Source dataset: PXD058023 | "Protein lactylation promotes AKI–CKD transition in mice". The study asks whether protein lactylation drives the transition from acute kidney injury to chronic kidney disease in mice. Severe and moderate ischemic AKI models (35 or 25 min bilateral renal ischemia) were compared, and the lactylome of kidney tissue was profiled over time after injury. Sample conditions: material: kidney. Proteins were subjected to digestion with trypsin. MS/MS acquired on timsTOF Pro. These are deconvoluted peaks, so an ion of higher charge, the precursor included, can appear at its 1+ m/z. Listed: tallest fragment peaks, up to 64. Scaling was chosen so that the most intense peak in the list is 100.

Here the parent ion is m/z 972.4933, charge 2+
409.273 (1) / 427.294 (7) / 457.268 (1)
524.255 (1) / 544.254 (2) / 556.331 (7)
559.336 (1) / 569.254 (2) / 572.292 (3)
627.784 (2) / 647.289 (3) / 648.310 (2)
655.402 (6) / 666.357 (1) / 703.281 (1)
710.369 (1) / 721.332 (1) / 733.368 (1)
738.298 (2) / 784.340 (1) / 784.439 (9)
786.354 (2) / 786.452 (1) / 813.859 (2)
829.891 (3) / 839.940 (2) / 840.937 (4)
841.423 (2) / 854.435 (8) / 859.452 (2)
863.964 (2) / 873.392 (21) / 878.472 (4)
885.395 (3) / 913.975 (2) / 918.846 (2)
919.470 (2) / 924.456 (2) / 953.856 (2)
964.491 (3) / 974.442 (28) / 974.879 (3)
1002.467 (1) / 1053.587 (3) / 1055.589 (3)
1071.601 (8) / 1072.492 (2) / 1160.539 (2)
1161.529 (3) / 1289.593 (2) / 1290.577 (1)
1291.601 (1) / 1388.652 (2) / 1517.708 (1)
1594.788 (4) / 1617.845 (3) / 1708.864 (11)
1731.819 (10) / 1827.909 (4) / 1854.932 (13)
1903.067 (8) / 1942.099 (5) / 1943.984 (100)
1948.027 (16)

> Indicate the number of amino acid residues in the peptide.
Its length is 16 residues.

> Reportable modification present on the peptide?
Yes (hydroxyisobutyrylation on K3 and carbamidomethylation on C13).

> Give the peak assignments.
{"647.289": "y5", "873.392": "y7 +PE", "974.442": "y8 +T", "1160.539": "y10 +SV", "1289.593": "y11 +E", "1388.652": "y12 +V", "1517.708": "y13 +E", "1731.819": "y14 +K(+86.04)", "427.294": "b3 +VLK(+86.04)", "556.331": "b4 +E", "655.402": "b5 +V", "784.439": "b6 +E", "1071.601": "b9 +SVT", "1594.788": "b13", "854.435": "b14^2+ +I", "1854.932": "b15 +F", "1827.909": "y15-NH3", "409.273": "b3-H2O", "1053.587": "b9-H2O", "919.470": "b15-NH3^2+", "1943.984": "precursor", "457.268": "internal LK(+86.04)E", "572.292": "internal K(+86.04)EVE", "784.340": "internal PEHC(+57.02)IF"}

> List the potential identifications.
1) VLK(+86.04)EVESVTPEHC(+57.02)IFA: 0.90